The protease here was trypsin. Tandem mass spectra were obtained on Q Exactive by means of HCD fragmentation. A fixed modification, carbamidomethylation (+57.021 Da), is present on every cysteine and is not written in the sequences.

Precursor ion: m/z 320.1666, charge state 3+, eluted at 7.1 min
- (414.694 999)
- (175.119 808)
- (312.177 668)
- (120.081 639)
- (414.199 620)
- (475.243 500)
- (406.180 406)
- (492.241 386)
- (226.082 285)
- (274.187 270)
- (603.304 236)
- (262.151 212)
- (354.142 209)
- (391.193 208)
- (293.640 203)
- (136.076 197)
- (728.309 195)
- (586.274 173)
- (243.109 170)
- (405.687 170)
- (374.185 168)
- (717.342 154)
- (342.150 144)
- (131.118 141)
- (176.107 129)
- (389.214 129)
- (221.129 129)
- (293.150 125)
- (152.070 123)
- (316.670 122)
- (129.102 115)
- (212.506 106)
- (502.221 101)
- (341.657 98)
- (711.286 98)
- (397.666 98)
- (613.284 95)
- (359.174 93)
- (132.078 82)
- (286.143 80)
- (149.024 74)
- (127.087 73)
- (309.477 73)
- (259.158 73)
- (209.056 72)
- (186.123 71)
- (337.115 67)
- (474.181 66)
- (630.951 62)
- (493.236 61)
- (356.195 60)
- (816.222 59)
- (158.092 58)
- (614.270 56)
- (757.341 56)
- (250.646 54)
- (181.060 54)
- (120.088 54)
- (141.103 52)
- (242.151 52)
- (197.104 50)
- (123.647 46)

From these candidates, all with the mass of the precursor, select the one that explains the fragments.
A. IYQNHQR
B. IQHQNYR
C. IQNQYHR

Final answer: C, IQNQYHR. Ion types: b and y; matched: 1 for A, 4 for B and 8 for C.

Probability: 0.98
Assigned peaks: 175.119 y1, 312.177 y2, 475.243 y3, 603.304 y4, 717.342 y5, 359.174 y5^2, 242.151 b2, 356.195 b3, 158.092 y1-NH3, 586.274 y4-NH3, 293.640 y4-NH3^2, 414.694 y6-NH3^2, 136.076 immonium Y